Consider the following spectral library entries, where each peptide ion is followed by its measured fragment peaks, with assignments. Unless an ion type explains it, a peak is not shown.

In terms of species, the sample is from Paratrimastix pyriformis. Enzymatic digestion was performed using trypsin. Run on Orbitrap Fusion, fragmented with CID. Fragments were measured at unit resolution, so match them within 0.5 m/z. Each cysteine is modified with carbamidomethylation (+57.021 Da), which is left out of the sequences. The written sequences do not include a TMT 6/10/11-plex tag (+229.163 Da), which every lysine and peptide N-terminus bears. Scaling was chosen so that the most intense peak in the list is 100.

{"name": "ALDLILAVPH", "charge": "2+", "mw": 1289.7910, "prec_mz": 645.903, "mz": [235.21, 253.14, 352.24, 423.23, 529.29, 636.90, 755.38, 868.50, 939.65, 1010.70, 1038.85], "rel": [22.1, 33.6, 1.6, 1.3, 6.2, 2.6, 9.7, 6.7, 25.0, 2.4, 100.0], "ion": ["y2-18", "y2", "y3", "y4", "b3", "prec-18^2", "b5", "b6", "b7", "a8", "b8"]}
Match confidence: 0.99

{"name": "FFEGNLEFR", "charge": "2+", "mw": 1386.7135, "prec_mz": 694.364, "mz": [305.25, 322.30, 377.28, 524.25, 625.31, 653.32, 654.35, 685.17, 735.34, 864.46, 937.55, 1011.53, 1066.58, 1213.62], "rel": [10.1, 65.8, 18.8, 9.1, 8.6, 40.4, 6.4, 36.5, 37.5, 18.0, 14.8, 28.9, 100.0, 14.6], "ion": ["y2-17", "y2", "b1", "b2", "a3", "b3", "b3 13C", "prec-18^2", "y6", "y7", "b6", "y8", "b7", "b8"]}
Match confidence: 0.99

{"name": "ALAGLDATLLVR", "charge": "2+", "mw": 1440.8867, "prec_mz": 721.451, "mz": [273.21, 301.26, 386.21, 414.26, 485.29, 542.18, 655.29, 656.39, 672.42, 712.38, 770.46, 787.35, 841.47, 900.42, 924.67, 939.58, 942.60, 957.62, 1028.65, 1037.59, 1055.66, 1141.69, 1168.83, 1267.94], "rel": [7.8, 25.9, 8.3, 25.5, 21.2, 14.1, 19.4, 5.5, 100.0, 18.7, 85.6, 14.9, 6.1, 4.1, 13.5, 3.7, 14.1, 33.3, 34.2, 6.0, 10.7, 25.7, 16.6, 12.9], "ion": ["a1", "b1", "a2", "b2", "b3", "b4", "b5", "b5 13C", "y6", "prec-18^2", "b6", "y7", "b7", "y8", "b8-18", "y9-18", "b8", "y9", "y10", "b9-18", "b9", "y11", "b10", "b11"]}
Match confidence: 0.99

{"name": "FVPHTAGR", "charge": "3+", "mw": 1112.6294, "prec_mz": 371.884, "mz": [303.24, 356.04, 365.92, 404.26, 406.22, 476.25], "rel": [2.7, 27.9, 100.0, 10.2, 2.7, 5.8], "ion": ["y3", "b4^2", "prec-18^3", "y4", "b5^2", "b2"]}
Match confidence: 0.95